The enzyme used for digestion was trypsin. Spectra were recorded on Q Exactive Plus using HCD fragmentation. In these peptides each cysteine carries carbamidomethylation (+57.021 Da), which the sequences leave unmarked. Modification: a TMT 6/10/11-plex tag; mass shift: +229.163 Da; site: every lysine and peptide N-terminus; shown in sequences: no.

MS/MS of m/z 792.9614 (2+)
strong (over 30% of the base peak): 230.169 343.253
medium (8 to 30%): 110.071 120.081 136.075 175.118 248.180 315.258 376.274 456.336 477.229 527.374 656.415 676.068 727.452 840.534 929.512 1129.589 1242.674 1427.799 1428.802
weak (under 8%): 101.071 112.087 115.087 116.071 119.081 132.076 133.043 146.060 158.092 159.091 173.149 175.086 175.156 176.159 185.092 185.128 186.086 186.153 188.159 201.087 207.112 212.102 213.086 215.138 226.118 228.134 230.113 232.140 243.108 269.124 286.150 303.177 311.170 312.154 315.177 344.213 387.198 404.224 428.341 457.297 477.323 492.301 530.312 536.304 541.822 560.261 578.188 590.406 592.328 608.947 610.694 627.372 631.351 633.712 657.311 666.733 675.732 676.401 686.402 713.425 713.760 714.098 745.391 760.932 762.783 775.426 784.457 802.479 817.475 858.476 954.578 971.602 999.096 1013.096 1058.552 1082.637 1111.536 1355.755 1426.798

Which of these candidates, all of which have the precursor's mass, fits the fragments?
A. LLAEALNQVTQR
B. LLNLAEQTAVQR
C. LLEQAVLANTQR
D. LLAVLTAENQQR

LLAEALNQVTQR, candidate A.

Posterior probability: 99%
Ions assigned: imm(Q) 101.071 | imm(R-NH3) 112.087 | y1-NH3+ 158.092 | y1+ 175.118 | tag ion 230.169 | y2-NH3+ 286.150 | y2+ 303.177 | a1+ 315.258 | b1+ 343.253 | y3-NH3+ 387.198 | y3+ 404.224 | a2+ 428.341 | b2+ 456.336 | b3+ 527.374 | y5+ 631.351 | b4+ 656.415 | b5+ 727.452 | y6+ 745.391 | p-NH3++ 784.457 | b6+ 840.534 | y7+ 858.476 | y8+ 929.512 | b7+ 954.578 | y9+ 1058.552 | b8+ 1082.637 | y10+ 1129.589 | y11+ 1242.674